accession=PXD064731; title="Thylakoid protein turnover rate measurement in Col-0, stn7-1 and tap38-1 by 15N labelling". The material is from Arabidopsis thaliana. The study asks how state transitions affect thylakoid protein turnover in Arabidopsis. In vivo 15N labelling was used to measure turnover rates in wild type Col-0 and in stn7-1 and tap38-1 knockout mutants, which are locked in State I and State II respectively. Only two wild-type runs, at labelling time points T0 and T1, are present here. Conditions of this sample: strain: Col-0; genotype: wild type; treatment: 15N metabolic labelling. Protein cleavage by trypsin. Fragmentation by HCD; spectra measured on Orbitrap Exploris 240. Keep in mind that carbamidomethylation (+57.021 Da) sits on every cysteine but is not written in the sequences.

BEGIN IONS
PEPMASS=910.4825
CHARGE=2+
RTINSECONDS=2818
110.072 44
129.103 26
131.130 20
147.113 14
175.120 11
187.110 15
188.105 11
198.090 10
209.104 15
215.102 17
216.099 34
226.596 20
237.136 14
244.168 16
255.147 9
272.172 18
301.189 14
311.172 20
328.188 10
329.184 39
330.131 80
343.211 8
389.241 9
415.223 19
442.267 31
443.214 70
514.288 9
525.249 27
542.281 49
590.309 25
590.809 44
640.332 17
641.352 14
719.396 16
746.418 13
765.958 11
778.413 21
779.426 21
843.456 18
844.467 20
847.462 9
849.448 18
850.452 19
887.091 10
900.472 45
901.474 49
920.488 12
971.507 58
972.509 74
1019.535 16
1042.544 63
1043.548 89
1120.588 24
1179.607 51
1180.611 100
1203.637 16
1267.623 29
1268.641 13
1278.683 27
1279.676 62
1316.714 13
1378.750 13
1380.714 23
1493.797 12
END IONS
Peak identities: 175.120 y1, 272.172 y2, 343.211 y3, 843.456 y7, 900.472 y8, 971.507 y9, 1042.544 y10, 1179.607 y11, 590.309 y11^2+, 1278.683 y12, 215.102 b2, 330.131 b3, 443.214 b4, 542.281 b5, 641.352 b6, 778.413 b7, 849.448 b8, 920.488 b9, 255.147 y2-NH3, 1203.637 b12-H2O, 187.110 a2, 415.223 a4, 514.288 a5, 901.474 prec-H2O^2+, 209.104 HA internal, 237.136 VH internal, 328.188 VDL internal, 110.072 immonium H, 850.452 b8 M+1
Proposed peptide: DVDLVVHAAGPFQQAPR (99%)
Mods: none
Error: +7.0 ppm
Share of listed intensity explained: 47%
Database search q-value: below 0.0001
Precursor neutral mass: 1818.950 Da